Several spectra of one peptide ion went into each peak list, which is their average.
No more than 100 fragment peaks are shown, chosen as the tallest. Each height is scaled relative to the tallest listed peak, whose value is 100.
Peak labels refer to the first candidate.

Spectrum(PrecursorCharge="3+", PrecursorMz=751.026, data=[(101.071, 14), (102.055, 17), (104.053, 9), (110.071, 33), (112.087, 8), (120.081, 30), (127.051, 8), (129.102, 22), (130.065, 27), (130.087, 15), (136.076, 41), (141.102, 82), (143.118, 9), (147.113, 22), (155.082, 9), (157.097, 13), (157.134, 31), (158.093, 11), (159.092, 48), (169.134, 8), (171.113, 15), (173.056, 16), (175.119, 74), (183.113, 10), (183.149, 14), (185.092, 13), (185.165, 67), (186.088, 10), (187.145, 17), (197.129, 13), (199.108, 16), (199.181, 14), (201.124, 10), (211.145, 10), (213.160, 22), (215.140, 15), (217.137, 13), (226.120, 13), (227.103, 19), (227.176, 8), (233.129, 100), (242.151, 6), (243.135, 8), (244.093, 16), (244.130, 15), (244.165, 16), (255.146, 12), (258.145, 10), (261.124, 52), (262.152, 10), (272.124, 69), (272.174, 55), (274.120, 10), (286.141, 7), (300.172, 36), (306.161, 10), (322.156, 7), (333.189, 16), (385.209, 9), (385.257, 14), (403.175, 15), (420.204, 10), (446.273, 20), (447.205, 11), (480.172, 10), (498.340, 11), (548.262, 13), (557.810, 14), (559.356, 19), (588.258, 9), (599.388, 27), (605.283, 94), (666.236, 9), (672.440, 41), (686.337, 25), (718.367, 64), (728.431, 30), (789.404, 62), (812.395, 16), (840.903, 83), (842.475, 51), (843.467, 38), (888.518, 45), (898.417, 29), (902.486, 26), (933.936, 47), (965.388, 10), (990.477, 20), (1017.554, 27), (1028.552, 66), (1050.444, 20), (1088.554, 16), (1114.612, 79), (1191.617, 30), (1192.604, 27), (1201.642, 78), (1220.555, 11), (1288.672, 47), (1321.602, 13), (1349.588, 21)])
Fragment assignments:
  175.119 y1+
  306.161 y2+
  420.204 y3+
  548.262 y4+
  605.283 y5+
  718.367 y6+
  789.404 y7+
  902.486 y8+
  1088.554 y10+
  1201.642 y11+
  840.903 y16++
  898.417 y17++
  933.936 y18++
  990.477 y19++
  173.056 b2+
  272.124 b3+
  385.209 b4+
  1050.444 b11+
  1349.588 b14+
  158.093 y1-NH3+
  403.175 y3-NH3+
  588.258 y5-NH3+
  244.130 a3+
  1321.602 a14+
  242.151 int(ALG)
  244.093 int(ADG)
  286.141 int(PST)
  101.071 immonium Q
  102.055 immonium E
  104.053 immonium M
  112.087 immonium R-NH3
Plausible peptides:
- GDVLADGPSTDLGELALGQNMR plus a sodium ion in place of a proton (+21.982 Da), site not determined (confidence 99%)
From protein: DNA-directed RNA polymerase subunit beta (rpoB, P0A8V2) | Protein positions: 780-801 | Organism: Escherichia coli

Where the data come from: organism=Escherichia coli. Acquired with HCD fragmentation.